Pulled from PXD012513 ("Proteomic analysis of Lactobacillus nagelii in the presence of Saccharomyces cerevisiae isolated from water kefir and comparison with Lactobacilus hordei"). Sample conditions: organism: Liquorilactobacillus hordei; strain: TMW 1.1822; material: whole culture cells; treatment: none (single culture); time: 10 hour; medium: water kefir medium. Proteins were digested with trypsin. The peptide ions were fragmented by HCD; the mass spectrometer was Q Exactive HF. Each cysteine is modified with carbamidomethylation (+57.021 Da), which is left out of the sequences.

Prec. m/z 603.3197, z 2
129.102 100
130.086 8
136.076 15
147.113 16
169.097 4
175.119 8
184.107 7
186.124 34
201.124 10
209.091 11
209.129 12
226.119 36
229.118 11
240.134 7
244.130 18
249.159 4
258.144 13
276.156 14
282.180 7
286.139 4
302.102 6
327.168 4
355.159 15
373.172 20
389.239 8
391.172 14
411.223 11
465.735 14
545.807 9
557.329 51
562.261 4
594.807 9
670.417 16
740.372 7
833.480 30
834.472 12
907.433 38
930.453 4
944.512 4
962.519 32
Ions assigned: {"129.102": "y1-H2O", "130.086": "y1-NH3", "147.113": "y1", "258.144": "y2-NH3", "282.180": "b3-NH3", "594.807": "parent-NH3++", "907.433": "y7"}
Top hit: IGKPFSDWQK [possible, 60%]
Neutral mass: 1204.625 Da